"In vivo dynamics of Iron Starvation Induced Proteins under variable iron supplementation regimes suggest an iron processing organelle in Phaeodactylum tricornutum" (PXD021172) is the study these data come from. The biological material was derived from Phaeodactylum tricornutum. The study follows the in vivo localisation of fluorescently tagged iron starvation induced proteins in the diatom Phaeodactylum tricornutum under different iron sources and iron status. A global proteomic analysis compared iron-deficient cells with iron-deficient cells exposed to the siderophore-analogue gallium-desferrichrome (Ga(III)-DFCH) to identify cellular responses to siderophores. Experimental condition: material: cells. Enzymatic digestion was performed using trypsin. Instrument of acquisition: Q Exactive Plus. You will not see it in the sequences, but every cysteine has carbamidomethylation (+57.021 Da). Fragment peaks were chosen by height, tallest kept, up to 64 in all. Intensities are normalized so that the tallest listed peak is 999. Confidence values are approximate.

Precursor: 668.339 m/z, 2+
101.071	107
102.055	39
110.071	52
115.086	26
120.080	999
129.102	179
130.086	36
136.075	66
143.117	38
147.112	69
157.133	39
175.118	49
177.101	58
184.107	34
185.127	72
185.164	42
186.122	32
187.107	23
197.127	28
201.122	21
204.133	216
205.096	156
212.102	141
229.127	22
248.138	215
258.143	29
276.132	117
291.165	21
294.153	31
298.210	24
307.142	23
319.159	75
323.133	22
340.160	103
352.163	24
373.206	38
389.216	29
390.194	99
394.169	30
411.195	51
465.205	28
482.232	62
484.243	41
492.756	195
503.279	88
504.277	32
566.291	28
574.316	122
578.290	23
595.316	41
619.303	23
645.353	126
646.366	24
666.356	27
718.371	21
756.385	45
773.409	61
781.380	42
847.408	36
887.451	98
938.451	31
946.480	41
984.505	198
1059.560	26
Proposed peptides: {"FGFPNQAALADGK": 0.99}
Mods: none | Elemental formula: C61H90N16O18 | Share of listed intensity explained: 74% | Bonds covered: 11 of 12 | Source protein: Uncharacterized protein (PHATRDRAFT_47461, B7G3G2) | Protein positions: 32-44 | Organism: Phaeodactylum tricornutum
Fragment annotation: 147.112 = y1; 204.133 = y2; 319.159 = y3; 390.194 = y4; 503.279 = y5; 574.316 = y6; 645.353 = y7; 773.409 = y8; 887.451 = y9; 984.505 = y10; 492.756 = y10^2+; 566.291 = y11^2+; 205.096 = b2; 352.163 = b3; 946.480 = b9; 129.102 = y1-H2O; 130.086 = y1-NH3; 186.122 = y2-H2O; 187.107 = y2-NH3; 756.385 = y8-NH3; 484.243 = y10-NH3^2+; 177.101 = a2; 157.133 = int. AL-CO; 184.107 = int. PN-CO; 185.127 = int. AL; 212.102 = int. PN; 340.160 = int. PNQ; 411.195 = int. PNQA; 482.232 = int. PNQAA; 595.316 = int. PNQAAL; 101.071 = imm Q; 120.080 = imm F